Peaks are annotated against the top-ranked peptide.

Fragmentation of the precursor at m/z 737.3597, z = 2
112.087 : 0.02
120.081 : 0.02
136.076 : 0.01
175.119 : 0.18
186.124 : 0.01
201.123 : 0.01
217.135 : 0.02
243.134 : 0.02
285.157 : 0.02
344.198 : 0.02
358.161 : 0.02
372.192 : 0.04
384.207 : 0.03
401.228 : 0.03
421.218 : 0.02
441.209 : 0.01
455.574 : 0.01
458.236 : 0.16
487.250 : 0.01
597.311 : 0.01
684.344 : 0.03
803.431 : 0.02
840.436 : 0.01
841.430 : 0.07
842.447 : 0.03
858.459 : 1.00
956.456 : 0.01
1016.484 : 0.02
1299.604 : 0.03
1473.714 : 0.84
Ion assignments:
mz,ion
175.119,y1
458.236,y4
858.459,y7
487.250,y8^2+
372.192,b3
1016.484,b8
1299.604,b11
441.209,y4-NH3
597.311,y5-NH3
841.430,y7-NH3
421.218,y7-NH3^2+
956.456,y8-NH3
344.198,a3
1473.714,precursor
243.134,internal LE
358.161,internal LED
401.228,internal PFR
684.344,internal PFRPGE
112.087,immonium R-NH3
120.081,immonium F
First choice: (-17.03)-QFLEDPFRPGER [good, 90%]
Formula: C67H96N18O20 | Calculated monoisotopic mass: 1472.7048 Da | Precursor mass error: +0.0 ppm | Backbone bonds with an ion: 5 of 11 | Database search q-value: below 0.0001 | Protein match: Surfactin synthase subunit 2 (srfAB, Q04747) | Position in protein: 824-835 | Organism: Bacillus subtilis | Observed mass: 1472.705 Da

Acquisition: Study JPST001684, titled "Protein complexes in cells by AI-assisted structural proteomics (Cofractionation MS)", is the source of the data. Source species: Bacillus subtilis subsp. subtilis str. 168. Sample conditions: strain: 168. The peptides come from proteins digested with trypsin. MS used: Q Exactive.